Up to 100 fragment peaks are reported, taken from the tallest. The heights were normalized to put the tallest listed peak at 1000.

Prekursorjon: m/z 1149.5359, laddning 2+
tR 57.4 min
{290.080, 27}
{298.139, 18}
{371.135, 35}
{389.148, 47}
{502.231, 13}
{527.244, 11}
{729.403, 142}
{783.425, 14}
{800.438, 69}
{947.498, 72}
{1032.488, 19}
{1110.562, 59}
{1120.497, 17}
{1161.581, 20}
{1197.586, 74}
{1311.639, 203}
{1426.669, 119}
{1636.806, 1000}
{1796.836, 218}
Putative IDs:
1. EC(cam)VLC(cam)PLDNSYFAPAWLSR	99%
Chemical formula: C103H152N26O30S2
Monoisotopic mass: 2297.0609 Da
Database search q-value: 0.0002
From protein: Uncharacterized protein (PPAR00522_LOCUS1802, A0A7S0UKM7)
Location: 33-51
Neutral mass: 2297.057 Da
Annotation:
- b(2), 290.08
- b(3)-H2O, 371.14
- b(3), 389.15
- b(4), 502.23
- internal-PLDNS, 527.24
- y(6), 729.40
- y(7), 800.44
- y(8), 947.50
- y(9), 1110.56
- y(11), 1311.64
- y(12), 1426.67
- y(14), 1636.81
- y(15), 1796.84

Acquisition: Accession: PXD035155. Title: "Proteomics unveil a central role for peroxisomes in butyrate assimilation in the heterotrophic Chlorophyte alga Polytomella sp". Sampled organism(s): Polytomella sp. SAG 198.80. Protein cleavage by trypsin. Instrument | Q Exactive HF.